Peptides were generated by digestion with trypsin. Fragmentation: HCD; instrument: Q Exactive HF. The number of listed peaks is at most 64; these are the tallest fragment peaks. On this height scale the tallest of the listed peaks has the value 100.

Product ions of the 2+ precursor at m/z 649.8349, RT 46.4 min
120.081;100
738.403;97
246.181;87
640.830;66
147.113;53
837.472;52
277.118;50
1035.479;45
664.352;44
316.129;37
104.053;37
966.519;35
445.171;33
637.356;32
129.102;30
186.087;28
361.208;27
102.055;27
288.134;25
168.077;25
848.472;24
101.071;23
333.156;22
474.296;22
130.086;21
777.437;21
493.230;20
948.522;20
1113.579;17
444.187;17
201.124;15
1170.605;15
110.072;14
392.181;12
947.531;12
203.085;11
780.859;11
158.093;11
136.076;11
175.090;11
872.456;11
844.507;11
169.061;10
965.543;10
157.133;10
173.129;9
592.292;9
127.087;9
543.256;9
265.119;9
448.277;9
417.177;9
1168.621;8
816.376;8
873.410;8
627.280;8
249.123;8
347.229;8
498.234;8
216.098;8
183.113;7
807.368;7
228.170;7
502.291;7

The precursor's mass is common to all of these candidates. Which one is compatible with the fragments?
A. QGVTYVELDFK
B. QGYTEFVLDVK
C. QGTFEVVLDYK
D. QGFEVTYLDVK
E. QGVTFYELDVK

(D)
b and y ions matched: 4 for A, 7 for B, 5 for C, 12 for D and 7 for E.

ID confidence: 0.99
Annotation: a1 101.071, immonium E 102.055, immonium F 120.081, y1-H2O 129.102, y1-NH3 130.086, immonium Y 136.076, y1 147.113, a2 158.093, b2-H2O 168.077, b2-NH3 169.061, int(VT-CO) 173.129, int(VT-H2O) 183.113, b2 186.087, int(VT) 201.124, y2-H2O 228.170, y2 246.181, int(FE-CO) 249.123, int(TY) 265.119, int(FE) 277.118, b3-NH3 316.129, b3 333.156, y3 361.208, int(YLD) 392.181, b4-H2O 444.187, b4-NH3 445.171, y4 474.296, int(EVTY) 493.230, b5-H2O 543.256, y5 637.356, precursor-H2O^2+ 640.830, y6 738.403, b7-H2O 807.368, y7 837.472, y8 966.519, b9-H2O 1035.479, y9 1113.579, y10 1170.605
Likely co-fragmented peptide: VGILHSLSGTMAISETSLK, 3+, precursor 648.69. Ions: y3 347.229, y4 448.277, y6 664.352, y7 777.437, y8 848.472, b10 965.543